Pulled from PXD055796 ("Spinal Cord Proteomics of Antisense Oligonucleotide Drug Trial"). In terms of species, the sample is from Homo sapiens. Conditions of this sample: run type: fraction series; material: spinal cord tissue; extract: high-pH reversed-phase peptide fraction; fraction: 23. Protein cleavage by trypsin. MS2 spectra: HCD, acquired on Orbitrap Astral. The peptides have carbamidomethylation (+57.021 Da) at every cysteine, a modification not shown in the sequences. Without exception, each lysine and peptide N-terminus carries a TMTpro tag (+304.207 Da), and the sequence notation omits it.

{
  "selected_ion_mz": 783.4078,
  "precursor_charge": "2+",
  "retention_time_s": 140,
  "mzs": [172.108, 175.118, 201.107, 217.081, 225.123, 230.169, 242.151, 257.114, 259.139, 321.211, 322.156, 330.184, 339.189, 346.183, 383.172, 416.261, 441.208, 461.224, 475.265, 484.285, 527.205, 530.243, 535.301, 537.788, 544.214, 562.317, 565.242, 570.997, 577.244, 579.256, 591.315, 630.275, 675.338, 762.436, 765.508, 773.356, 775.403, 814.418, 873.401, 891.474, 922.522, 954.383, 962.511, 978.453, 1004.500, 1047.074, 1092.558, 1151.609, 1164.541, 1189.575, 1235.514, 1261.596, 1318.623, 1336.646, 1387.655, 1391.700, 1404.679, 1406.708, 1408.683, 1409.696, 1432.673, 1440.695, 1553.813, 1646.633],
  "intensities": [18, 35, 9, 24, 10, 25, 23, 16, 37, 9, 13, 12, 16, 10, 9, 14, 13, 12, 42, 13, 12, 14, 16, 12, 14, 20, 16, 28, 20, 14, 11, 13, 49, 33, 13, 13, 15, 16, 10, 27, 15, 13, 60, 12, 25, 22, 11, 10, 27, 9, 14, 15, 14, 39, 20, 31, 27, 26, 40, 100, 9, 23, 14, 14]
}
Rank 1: QELSEAEQATR [confident]
Chemical formula: C58[13C]7H109N17[15N]2O25 | Theoretical neutral mass: 1564.8018 Da | Precursor error: -0.5 ppm | Share of listed intensity explained: 28% | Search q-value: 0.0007 | Protein: Complement C3 (C3, P01024) | Protein positions: 429-439
Ions assigned:
ion	m/z
y(1) +R	175.118
y(4) +QAT	475.265
y(6) +AE	675.338
y(9) +LSE	1004.500
b(2) +QE	562.317
b(4) +LS	762.436
b(5) +E	891.474
b(6) +A	962.511
b(10)	1391.700
y(2)-NH3	259.139
y(8)-H2O	873.401